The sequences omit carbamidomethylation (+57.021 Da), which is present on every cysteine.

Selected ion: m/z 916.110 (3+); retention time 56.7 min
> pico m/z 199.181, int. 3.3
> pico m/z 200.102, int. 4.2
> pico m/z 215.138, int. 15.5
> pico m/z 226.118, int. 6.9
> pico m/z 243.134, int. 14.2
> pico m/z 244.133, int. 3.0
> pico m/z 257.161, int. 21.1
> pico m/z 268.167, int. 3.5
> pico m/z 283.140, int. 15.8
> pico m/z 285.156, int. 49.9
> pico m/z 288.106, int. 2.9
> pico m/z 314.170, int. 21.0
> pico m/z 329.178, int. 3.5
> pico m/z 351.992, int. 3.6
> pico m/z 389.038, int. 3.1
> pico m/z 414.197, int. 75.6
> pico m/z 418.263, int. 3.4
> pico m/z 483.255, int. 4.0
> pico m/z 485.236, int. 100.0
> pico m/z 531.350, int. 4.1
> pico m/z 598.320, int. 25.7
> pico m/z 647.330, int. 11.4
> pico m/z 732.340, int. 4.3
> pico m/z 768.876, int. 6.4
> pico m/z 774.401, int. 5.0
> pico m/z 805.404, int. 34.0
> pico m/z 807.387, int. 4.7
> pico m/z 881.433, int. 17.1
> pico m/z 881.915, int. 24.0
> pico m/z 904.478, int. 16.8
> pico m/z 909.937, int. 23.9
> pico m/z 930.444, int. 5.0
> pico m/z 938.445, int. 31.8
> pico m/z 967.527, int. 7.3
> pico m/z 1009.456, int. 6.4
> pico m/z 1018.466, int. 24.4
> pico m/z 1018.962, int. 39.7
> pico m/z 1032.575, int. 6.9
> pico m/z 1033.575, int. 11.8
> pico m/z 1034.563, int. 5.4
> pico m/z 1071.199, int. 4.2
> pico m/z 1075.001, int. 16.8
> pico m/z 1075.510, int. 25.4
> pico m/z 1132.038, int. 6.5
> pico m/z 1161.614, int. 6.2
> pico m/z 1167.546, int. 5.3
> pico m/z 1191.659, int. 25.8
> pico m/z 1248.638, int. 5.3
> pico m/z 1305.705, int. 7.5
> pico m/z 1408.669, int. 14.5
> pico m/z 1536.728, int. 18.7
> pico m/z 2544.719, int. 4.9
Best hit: [Carbamyl]-GALEALLCGGPQGACSEKVSATREEL (very high)
Mods: carbamylation on the N-terminus | Chemical formula: C112H188N34O42S2 | Theoretical neutral mass: 2745.3062 Da | Share of listed intensity explained: 78% | Bond coverage: 16 of 25 | From protein: Marginal zone B- and B1-cell-specific protein (MZB1, Q8WU39) | Taxon: Homo sapiens
What each peak is:
485.236 b5
414.197 b4
285.156 b3
1018.962 y19^2 iso1
805.404 y7
938.445 y18^2
598.320 b6
1075.510 y20^2 iso1
1018.466 y19^2
909.937 y17^2
257.161 a3
314.170 int(ALE)
1536.728 y14
881.433 y16^2
1075.001 y20^2
904.478 y8
283.140 int(GPQ)
1408.669 y12
243.134 y2-H2O
647.330 y5
1032.575 y9
226.118 int(PQ)
768.876 y14^2
1009.456 y19-H2O^2
1161.614 y10
1248.638 y11

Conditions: This one is from Homo sapiens. Sample conditions: material: lung tissue; clinical group: lung squamous cell carcinoma tumor; method: label-free LC-MS/MS, Q Exactive, basic reversed-phase fractionation; fraction: bRPLC fraction 12. Note that fragmentation was by HCD.